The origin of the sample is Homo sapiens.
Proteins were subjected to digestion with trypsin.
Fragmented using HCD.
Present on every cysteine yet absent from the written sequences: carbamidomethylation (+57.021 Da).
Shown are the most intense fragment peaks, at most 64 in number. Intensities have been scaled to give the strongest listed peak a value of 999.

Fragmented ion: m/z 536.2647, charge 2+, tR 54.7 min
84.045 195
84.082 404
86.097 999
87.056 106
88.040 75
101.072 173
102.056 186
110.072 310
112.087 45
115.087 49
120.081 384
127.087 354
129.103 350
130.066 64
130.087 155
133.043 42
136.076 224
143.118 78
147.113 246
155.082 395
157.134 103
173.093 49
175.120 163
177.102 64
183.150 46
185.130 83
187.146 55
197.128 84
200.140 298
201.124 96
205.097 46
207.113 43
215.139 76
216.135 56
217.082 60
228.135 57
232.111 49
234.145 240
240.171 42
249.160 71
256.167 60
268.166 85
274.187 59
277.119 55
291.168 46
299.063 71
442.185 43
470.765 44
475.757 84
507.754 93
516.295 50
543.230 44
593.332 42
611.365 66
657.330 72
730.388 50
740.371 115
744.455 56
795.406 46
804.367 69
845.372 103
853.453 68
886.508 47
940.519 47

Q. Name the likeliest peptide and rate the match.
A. GPLM(+15.99)M(+15.99)YISK
ID confidence: secure, 99%
Alternatives: none in contention

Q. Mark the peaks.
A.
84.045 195 ?
84.082 404 imm. K-NH3
86.097 999 imm. L/I
87.056 106 ?
88.040 75 ?
101.072 173 ?
102.056 186 ?
110.072 310 ?
112.087 45 ?
115.087 49 ?
120.081 384 ?
127.087 354 a2
129.103 350 y1-H2O
130.066 64 ?
130.087 155 y1-NH3
133.043 42 ?
136.076 224 imm. Y
143.118 78 ?
147.113 246 y1
155.082 395 b2
157.134 103 ?
173.093 49 ?
175.120 163 ?
177.102 64 ?
183.150 46 ?
185.130 83 ?
187.146 55 ?
197.128 84 ?
200.140 298 ?
201.124 96 ?
205.097 46 ?
207.113 43 ?
215.139 76 ?
216.135 56 y2-H2O
217.082 60 ?
228.135 57 ?
232.111 49 ?
234.145 240 y2
240.171 42 a3
249.160 71 ?
256.167 60 ?
268.166 85 b3
274.187 59 ?
277.119 55 ?
291.168 46 ?
299.063 71 ?
442.185 43 ?
470.765 44 ?
475.757 84 y8-CH4SO 2+
507.754 93 y8 2+
516.295 50 ?
543.230 44 ?
593.332 42 y5-CH4SO
611.365 66 ?
657.330 72 y5
730.388 50 ?
740.371 115 y6-CH4SO
744.455 56 ?
795.406 46 ?
804.367 69 y6
845.372 103 ?
853.453 68 y7-CH4SO
886.508 47 ?
940.519 47 ?

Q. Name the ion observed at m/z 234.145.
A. m/z 234.145 = y2; the last 2 residues (SK), charge 1+.